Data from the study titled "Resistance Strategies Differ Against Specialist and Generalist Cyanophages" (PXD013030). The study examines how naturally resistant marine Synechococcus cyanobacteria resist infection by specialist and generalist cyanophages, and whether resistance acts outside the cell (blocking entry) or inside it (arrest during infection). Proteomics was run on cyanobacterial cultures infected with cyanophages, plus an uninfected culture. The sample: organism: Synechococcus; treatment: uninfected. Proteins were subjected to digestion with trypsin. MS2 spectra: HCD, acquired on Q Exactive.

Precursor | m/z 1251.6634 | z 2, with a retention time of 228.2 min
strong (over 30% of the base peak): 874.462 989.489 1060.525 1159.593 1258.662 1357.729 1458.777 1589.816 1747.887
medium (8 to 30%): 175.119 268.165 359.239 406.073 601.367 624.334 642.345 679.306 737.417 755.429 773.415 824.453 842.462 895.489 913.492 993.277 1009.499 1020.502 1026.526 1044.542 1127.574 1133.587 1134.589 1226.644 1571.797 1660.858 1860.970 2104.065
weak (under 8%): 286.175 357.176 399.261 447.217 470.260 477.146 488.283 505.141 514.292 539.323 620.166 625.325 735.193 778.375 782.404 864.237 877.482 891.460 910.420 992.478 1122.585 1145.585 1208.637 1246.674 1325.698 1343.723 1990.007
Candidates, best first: {"ATLLDQLSAMTVVVADTGDLEAIR": "very strong, 99%"}
Mods: none
Calculated mass: 2501.3047 Da
Precursor error: +3.0 ppm
Explained intensity: 82%
Peak assignments:
* 175.12 = y1
* 268.17 = b3-H2O
* 286.18 = b3
* 357.18 = internal-LDQ
* 359.24 = y3
* 399.26 = b4
* 470.26 = internal-LLDQ
* 488.28 = y4
* 514.29 = b5
* 601.37 = y5
* 624.33 = b6-H2O
* 642.35 = b6
* 737.42 = b7-H2O
* 755.43 = b7
* 773.42 = y7
* 824.45 = b8-H2O
* 842.46 = b8
* 874.46 = y8
* 895.49 = b9-H2O
* 913.49 = b9
* 989.49 = y9
* 1026.53 = b10-H2O
* 1044.54 = b10
* 1060.53 = y10
* 1127.57 = b11-H2O
* 1145.59 = b11
* 1159.59 = y11
* 1226.64 = b12-H2O
* 1258.66 = y12
* 1343.72 = b13
* 1357.73 = y13
* 1458.78 = y14
* 1571.80 = y15-H2O
* 1589.82 = y15
* 1660.86 = y16
* 1747.89 = y17
* 1860.97 = y18
* 2104.07 = y20